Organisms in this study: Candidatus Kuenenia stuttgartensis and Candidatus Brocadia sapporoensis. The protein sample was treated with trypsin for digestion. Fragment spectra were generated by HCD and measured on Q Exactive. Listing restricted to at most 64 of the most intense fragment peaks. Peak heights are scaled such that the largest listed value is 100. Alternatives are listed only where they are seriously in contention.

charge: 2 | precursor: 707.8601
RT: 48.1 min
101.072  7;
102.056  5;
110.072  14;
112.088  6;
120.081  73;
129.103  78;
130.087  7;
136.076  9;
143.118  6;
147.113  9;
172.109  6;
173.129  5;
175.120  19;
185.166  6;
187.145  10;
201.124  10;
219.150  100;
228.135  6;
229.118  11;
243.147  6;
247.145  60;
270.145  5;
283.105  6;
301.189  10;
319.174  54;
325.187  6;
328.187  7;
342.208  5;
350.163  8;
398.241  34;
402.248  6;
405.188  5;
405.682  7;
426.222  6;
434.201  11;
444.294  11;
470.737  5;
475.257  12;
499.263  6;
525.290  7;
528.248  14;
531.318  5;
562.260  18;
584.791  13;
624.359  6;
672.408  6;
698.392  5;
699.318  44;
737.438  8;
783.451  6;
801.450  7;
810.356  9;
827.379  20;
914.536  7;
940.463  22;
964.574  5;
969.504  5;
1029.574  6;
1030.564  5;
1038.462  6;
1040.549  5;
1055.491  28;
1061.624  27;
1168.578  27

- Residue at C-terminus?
  Arginine, written R.

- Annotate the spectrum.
  175.120 (y1+ +R), 319.174 (y3+ +GS), 434.201 (y4+ +D), 562.260 (y5+ +Q), 699.318 (y6+ +H), 350.163 (y6++), 827.379 (y7+ +Q), 940.463 (y8+ +L), 470.737 (y8++), 1055.491 (y9+ +D), 528.248 (y9++), 1168.578 (y10+ +I), 584.791 (y10++), 247.145 (b2+ +FV), 475.257 (b4+ +ID), 810.356 (y7-NH3+), 405.188 (y7-H2O++), 405.682 (y7-NH3++), 1038.462 (y9-NH3+), 698.392 (b6-H2O+), 219.150 (a2+), 201.124 (ID-CO internal), 229.118 (ID internal), 328.187 (VID internal), 101.072 (immonium Q), 110.072 (immonium H), 112.088 (immonium R-NH3), 120.081 (immonium F)

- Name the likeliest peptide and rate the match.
  FVIDLQHQDGSR (prob. 0.99)

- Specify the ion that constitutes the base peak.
  Peak at m/z 219.150, assigned a2+: the first 2 residues (FV), charge 1+, minus CO.

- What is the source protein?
  S-layer protein (KsCSTR_09970, A0A6G7GLF5, Kuenenia stuttgartiensis), residues 571 to 582.

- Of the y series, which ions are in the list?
  y1, y3, y4, y5, y6, y7, y8, y9 and y10.